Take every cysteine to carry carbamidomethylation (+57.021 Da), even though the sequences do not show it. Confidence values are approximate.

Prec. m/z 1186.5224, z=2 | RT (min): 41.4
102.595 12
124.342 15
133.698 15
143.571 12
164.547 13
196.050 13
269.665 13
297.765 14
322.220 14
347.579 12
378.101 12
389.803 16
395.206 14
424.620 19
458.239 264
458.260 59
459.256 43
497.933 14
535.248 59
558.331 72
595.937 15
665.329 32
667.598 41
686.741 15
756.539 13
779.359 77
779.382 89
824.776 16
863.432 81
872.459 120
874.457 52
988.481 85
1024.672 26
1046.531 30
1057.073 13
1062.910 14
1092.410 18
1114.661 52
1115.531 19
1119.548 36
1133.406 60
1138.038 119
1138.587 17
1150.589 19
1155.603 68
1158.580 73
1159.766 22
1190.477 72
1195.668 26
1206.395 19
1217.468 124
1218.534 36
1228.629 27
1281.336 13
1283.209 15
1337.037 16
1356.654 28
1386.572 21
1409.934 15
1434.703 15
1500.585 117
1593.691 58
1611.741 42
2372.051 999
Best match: SAYQTIDS(+79.97)AEAPADPFAVPEGR
ID confidence: uncertain, 55%
Observed mass: 2371.030 Da
Fragment assignments:
458.24  y4
872.46  y8
1593.69  y15
779.36  b7
1217.47  b11
1500.59  b14
2372.05  p

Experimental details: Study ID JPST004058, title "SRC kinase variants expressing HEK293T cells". Sample organism: Homo sapiens. Sample conditions: strain: HEK293T; material: cell lysate; extract: TiO2 phosphopeptide enrichment; genotype: GFP only (control). Digestion: trypsin.